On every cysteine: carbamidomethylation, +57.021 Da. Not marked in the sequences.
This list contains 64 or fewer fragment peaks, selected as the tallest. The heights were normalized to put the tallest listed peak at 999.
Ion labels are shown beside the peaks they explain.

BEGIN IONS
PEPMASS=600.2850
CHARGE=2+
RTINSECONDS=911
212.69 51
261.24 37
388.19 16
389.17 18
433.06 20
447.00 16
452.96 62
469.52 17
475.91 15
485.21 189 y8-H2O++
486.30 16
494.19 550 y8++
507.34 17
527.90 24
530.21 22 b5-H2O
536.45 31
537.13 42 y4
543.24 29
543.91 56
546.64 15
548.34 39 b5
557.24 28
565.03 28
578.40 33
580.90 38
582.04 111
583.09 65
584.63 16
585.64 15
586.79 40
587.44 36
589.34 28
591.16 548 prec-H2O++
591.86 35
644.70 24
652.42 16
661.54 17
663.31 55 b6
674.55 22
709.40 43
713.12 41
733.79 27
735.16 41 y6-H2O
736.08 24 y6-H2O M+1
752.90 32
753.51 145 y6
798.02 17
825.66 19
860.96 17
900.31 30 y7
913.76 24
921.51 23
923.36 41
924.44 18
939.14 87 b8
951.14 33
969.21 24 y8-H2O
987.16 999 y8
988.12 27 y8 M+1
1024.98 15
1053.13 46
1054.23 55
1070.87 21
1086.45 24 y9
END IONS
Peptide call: LVSM(+15.99)TDM(+31.99)LNK
Posterior probability: 0.85
Other contenders: something else (prob. 0.15)
Modified residues: oxidation on M4 and dioxidation on M7 | Calculated mass: 1198.5574 Da | Precursor error: -1.6 ppm | Share of listed intensity explained: 66% | Bonds covered: 7 of 9 | Protein: Fructose-bisphosphate aldolase (C8U37_11733, A0A2T5IF45) | Location: 4-13 | Neutral mass: 1198.555 Da | Order not fixed by the main ion series: M7-L8, N9-K10

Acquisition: Sample source (organism): Trichococcus patagoniensis. Sample conditions: strain: DSM 18806T; material: cells; treatment: growth at 30 °C; extract: French press lysate, in-gel tryptic digest; fraction: gel slice c. The digest was prepared with trypsin. Precursors were fragmented using CID; instrument: LTQ Orbitrap. Low-resolution MS/MS; allow 0.5 m/z on fragment masses.